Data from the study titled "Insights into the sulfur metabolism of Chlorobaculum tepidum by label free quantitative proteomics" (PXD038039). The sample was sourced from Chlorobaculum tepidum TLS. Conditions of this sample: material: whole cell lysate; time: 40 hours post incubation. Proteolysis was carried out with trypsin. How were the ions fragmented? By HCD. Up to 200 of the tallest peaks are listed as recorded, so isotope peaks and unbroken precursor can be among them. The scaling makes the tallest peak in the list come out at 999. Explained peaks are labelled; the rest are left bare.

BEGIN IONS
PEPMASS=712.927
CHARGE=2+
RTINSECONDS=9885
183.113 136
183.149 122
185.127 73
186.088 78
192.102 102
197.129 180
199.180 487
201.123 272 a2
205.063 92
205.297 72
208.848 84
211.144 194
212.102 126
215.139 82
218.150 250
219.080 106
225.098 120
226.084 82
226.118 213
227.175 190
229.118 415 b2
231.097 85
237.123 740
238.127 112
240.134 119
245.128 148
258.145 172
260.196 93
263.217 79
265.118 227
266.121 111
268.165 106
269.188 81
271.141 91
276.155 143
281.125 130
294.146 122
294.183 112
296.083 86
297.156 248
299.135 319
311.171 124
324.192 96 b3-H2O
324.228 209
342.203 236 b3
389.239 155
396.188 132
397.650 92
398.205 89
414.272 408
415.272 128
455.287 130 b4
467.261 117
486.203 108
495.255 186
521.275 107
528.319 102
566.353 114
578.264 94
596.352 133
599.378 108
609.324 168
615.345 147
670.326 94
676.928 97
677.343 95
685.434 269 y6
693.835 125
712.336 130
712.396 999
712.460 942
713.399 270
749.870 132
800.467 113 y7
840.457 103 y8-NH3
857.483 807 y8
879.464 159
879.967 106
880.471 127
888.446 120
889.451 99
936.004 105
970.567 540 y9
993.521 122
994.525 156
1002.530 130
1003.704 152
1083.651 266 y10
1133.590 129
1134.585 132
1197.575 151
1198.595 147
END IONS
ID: EVILLGDINVALR [99%]
PTMs: none
Monoisotopic mass: 1423.8399 Da
Share of listed intensity explained: 19%
Bond coverage: 6 of 12
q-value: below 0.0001
Neutral mass: 1423.839 Da